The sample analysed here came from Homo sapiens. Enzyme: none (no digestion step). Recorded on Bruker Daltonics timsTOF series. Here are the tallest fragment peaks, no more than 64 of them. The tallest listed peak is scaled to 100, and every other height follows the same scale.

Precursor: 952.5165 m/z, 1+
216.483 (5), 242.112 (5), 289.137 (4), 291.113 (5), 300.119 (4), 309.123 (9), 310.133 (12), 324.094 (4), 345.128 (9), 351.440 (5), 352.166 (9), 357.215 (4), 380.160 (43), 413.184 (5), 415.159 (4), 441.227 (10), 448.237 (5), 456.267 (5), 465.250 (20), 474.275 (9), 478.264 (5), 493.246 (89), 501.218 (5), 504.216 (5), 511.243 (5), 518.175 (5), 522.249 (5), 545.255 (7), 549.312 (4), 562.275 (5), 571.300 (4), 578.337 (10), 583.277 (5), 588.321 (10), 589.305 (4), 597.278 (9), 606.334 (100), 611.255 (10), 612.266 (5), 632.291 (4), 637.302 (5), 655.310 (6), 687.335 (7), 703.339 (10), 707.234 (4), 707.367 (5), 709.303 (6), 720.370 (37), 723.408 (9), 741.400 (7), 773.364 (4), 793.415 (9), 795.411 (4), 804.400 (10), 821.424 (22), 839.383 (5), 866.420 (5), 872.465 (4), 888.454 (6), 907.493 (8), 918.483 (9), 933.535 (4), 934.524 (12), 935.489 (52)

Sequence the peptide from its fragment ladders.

The precursor m/z of 952.5165 at charge 1+ translates to a neutral mass of 951.509 Da.

Here is the b series, read from the N-terminus and starting from a proton (1.007):
b 309.123: +308.116 = a stretch of undetermined residues
b 380.160: +71.037 = A
b 493.246: +113.086 = L/I
b 606.334: +113.088 = L/I
b 720.370: +114.036 = N
b 821.424: +101.054 = T
(MH+ - H2O) less the final b ion: 113.08 = L/I

From these steps alone: [308.116 Da]ALLNTL. L is written for L/I.

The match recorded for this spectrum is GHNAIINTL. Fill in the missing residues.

308.116: GHN, 308.123 by calculation
Peptide mass: 951.514 Da (calculated).

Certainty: 99%
What each peak is:
606.33 b6
493.25 b5
935.49 parent-17
380.16 b4
720.37 b7
821.42 b8
465.25 a5
934.52 parent-18
703.34 b7-17
588.32 b6-18
804.40 b8-17
578.34 a6
793.42 a8
309.12 b3
352.17 a4
741.40 y7-17
589.31 b6-17